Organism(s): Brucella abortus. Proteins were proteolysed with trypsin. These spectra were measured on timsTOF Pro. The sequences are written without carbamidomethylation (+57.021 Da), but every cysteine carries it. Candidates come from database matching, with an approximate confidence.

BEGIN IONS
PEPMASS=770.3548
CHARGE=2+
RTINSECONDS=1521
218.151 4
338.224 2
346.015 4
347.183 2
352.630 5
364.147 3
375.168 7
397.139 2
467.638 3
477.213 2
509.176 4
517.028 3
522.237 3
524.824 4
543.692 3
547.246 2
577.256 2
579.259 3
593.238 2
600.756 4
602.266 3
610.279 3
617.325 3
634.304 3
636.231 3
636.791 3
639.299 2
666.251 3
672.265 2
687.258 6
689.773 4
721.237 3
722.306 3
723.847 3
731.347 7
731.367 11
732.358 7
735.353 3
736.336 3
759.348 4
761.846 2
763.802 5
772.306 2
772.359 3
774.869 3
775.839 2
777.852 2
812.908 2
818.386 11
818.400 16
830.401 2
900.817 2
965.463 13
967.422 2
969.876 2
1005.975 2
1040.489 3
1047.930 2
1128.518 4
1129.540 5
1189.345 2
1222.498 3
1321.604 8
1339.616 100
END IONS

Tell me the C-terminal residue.
Lysine (K).

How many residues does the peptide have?
14 amino acid residues.

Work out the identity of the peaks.
y_2+ +AK = 218.151, y_6+ = 634.304, y_7+ +P = 731.347, y_8+ +S = 818.386, y_9+ +F = 965.463, y_10+ +Y = 1128.518, y_12+ +PN = 1339.616, b_6+ = 722.306, y_12-H2O+ = 1321.604, parent-NH3++ = 761.846, int(PNY) = 375.168, int(PNYF) = 522.237

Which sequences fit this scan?
AEPNYFSPASEEAK (99%)